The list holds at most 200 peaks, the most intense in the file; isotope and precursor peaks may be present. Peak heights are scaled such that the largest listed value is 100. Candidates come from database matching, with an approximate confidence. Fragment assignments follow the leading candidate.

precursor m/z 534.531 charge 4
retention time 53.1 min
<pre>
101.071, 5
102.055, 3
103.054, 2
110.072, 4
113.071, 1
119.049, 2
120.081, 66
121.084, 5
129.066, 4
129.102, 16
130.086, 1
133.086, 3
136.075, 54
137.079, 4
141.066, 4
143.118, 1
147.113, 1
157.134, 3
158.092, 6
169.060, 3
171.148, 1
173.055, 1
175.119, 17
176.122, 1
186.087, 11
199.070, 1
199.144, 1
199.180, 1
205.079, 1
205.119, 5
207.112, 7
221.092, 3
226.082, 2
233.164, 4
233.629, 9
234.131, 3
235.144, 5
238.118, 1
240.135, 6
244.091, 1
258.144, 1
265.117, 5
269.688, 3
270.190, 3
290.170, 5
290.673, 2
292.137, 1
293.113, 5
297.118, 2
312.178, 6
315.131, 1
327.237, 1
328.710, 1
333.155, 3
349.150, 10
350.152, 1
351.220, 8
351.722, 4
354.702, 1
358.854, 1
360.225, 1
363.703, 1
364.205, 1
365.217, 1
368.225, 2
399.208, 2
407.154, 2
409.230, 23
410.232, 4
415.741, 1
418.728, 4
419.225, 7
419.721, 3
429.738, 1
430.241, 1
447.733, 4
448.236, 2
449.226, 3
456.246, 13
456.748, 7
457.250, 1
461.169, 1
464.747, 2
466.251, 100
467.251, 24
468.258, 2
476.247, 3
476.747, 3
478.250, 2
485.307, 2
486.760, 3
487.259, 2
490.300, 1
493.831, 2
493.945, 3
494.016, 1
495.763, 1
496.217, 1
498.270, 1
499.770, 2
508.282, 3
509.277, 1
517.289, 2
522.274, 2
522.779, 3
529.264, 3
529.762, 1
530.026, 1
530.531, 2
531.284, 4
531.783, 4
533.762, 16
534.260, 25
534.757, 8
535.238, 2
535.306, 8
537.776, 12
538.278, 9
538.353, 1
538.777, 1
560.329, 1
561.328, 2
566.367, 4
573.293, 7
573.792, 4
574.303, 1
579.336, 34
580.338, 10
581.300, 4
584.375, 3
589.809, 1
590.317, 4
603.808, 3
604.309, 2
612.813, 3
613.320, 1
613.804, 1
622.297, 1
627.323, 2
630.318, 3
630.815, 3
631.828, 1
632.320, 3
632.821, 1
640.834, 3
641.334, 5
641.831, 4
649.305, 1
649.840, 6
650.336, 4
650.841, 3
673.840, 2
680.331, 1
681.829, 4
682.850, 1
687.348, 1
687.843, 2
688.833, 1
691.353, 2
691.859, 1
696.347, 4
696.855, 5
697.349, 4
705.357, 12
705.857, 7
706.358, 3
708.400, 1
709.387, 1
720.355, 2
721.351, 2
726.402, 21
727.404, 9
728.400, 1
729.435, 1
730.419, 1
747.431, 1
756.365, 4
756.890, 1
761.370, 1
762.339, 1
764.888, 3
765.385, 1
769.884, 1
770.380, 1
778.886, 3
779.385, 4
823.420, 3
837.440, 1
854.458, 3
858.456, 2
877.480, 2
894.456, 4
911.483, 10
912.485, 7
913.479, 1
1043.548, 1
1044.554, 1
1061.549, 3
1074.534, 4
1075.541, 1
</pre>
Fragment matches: 175.12: y_1; 312.18: y_2; 409.23: y_3; 205.12: y_3++; 466.25: y_4; 233.63: y_4++; 579.34: y_5; 290.17: y_5++; 726.40: y_6; 363.70: y_6++; 854.46: y_7; 911.48: y_8; 456.25: y_8++; 1074.53: y_9; 537.78: y_9++; 358.85: y_9+++; 573.29: y_10++; 630.32: y_11++; 258.14: b_2; 485.31: b_4; 584.38: b_5; 747.43: b_6; 495.76: b_8++; 1061.55: b_9; 531.28: b_9++; 612.81: b_10++; 641.33: b_11++; 705.36: b_12++; 778.89: b_13++; 158.09: y_1-NH3; 449.23: y_4-NH3; 709.39: y_6-NH3; 837.44: y_7-NH3; 419.23: y_7-NH3++; 894.46: y_8-NH3; 447.73: y_8-NH3++; 529.26: y_9-NH3++; 240.14: b_2-H2O; 368.23: b_3-H2O; 566.37: b_5-H2O; 729.44: b_6-H2O; 730.42: b_6-NH3; 365.22: b_6-H2O++; 858.46: b_7-H2O; 429.74: b_7-H2O++; 486.76: b_8-H2O++; 1043.55: b_9-H2O; 522.27: b_9-H2O++; 522.78: b_9-NH3++; 603.81: b_10-H2O++; 632.32: b_11-H2O++; 696.35: b_12-H2O++; 769.88: b_13-H2O++; 770.38: b_13-NH3++; 102.06: a_1; 530.03: precursor-H2O++++; 171.15: internal VV-CO; 186.09: internal NA; 199.14: internal VV; 221.09: internal YG; 226.08: internal EN-H2O; 244.09: internal EN; 265.12: internal YE-CO; 292.14: internal GPH; 293.11: internal YE; 297.12: internal ENA-H2O; 315.13: internal ENA; 327.24: internal KVV; 333.16: internal GQF; 349.15: internal NAY; 407.15: internal YEN; 490.30: internal KVVY; 496.22: internal YGQF; 101.07: imm. Q; 110.07: imm. H; 120.08: imm. F; 136.08: imm. Y; 121.08: imm. F iso1; 137.08: imm. Y iso1; 176.12: y_1 iso1; 234.13: y_4++ iso1; 290.67: y_5++ iso1; 350.15: internal NAY iso1; 364.21: y_6++ iso1; 410.23: y_3 iso1; 430.24: b_7-H2O++ iso1; 448.24: y_8-NH3++ iso1; 456.75: y_8++ iso1; 457.25: y_8++ iso2; 467.25: y_4 iso1; 468.26: y_4 iso2; 487.26: b_8-H2O++ iso1; 529.76: y_9-NH3++ iso1; 531.78: b_9++ iso1; 538.28: y_9++ iso1; 538.78: y_9++ iso2; 573.79: y_10++ iso1; 580.34: y_5 iso1; 604.31: b_10-H2O++ iso1; 613.32: b_10++ iso1; 630.82: y_11++ iso1; 632.82: b_11-H2O++ iso1; 641.83: b_11++ iso1; 696.86: b_12-H2O++ iso1; 705.86: b_12++ iso1; 706.36: b_12++ iso2; 727.40: y_6 iso1; 779.39: b_13++ iso1; 912.49: y_8 iso1; 1044.55: b_9-H2O iso1; 1075.54: y_9 iso1
Likeliest peptide: EKKVVYENAYGQFIGPHR
Posterior probability: 99%
Modified residues: none
Elemental formula: C98H147N27O27
Cleavages seen: 15 of 17
Protein: Thioredoxin reductase 1, cytoplasmic (TXNRD1, Q16881)
Location: 272-289
Taxon: Homo sapiens
Order taken from the database: E1-K2, K3-V4

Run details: Taxonomy: Homo sapiens. Sample conditions: clinical group: acute myeloid leukemia; method: Q Exactive LC-MS/MS. enzyme=trypsin. Peptide fragmentation: HCD.